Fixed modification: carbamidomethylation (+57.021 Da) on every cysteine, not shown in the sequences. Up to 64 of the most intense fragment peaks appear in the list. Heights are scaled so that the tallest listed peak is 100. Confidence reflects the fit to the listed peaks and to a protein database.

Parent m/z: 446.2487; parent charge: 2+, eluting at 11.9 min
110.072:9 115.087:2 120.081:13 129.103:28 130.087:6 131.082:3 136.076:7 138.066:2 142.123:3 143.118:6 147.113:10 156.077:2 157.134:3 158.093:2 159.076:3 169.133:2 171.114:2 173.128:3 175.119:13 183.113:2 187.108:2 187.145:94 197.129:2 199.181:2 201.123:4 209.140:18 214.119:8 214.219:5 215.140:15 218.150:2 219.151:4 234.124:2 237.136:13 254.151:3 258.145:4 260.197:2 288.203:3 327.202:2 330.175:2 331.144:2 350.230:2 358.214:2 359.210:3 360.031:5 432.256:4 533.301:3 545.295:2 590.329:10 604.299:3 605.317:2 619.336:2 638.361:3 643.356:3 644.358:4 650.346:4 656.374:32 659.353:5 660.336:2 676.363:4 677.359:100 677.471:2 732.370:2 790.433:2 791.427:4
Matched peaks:
m/z 175.119: y1
m/z 288.203: y2
m/z 432.256: y4
m/z 533.301: y5
m/z 590.329: y6
m/z 677.359: y7
m/z 790.433: y8
m/z 215.140: b2
m/z 604.299: b7
m/z 158.093: y1-NH3
m/z 358.214: y3-NH3
m/z 258.145: y5-H2O++
m/z 659.353: y7-H2O
m/z 660.336: y7-NH3
m/z 330.175: y7-H2O++
m/z 197.129: b2-H2O
m/z 187.145: a2
m/z 131.082: internal-GT-CO
m/z 159.076: internal-GT
m/z 173.128: internal-IS-CO
m/z 183.113: internal-IS-H2O
m/z 201.123: internal-IS
Likeliest peptide: TISGTGSLR
Certainty: 0.99
PTMs: none
Formula: C36H66N12O14
Calculated monoisotopic mass: 890.4821 Da
Error: +0.8 ppm
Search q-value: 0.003
Measured neutral mass: 890.483 Da
Peptide ends: one end was not made by the enzyme
Order taken from the database: G6-S7

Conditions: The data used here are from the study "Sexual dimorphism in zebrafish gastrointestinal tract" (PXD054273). The sample originates from Danio rerio. Sample conditions: material: gastrointestinal tract. Proteolysis was carried out with trypsin. MS/MS on Q Exactive HF, fragmentation by HCD.